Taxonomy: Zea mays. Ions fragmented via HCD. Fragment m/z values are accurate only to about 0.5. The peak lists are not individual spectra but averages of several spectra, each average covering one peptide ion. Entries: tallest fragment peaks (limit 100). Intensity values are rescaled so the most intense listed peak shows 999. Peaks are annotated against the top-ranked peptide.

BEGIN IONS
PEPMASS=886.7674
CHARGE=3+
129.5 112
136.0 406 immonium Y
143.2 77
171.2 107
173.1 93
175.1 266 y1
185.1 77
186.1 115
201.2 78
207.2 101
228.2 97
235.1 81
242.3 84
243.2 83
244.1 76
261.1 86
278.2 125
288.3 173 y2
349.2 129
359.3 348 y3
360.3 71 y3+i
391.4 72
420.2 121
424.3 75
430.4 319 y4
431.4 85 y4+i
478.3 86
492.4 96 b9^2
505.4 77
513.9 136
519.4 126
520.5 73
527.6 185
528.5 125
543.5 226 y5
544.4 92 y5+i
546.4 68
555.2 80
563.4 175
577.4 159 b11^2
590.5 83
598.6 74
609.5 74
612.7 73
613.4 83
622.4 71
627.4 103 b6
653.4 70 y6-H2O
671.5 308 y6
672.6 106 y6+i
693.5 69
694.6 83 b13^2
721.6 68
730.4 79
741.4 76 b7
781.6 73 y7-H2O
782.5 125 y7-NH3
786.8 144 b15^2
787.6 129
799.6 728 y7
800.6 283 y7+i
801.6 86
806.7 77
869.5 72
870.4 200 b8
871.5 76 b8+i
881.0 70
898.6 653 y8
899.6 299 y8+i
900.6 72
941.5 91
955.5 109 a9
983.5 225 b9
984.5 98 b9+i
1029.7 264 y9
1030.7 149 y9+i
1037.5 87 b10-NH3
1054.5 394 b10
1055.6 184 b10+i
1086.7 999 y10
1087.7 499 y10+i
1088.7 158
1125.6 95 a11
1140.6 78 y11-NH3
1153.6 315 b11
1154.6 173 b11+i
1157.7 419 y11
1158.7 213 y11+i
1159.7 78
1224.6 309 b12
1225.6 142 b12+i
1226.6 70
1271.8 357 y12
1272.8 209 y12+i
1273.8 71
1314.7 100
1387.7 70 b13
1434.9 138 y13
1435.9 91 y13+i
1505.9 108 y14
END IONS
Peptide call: GC[+57.0215]SQGHNEIAVAYNAGMVQQLAALR
ID confidence: high
PTMs: carbamidomethylation on C2
Molecular formula: C111H180N36O36S2
Theoretical neutral mass: 2657.2802 Da
Matched intensity: 71%
Order taken from the database: G1-H6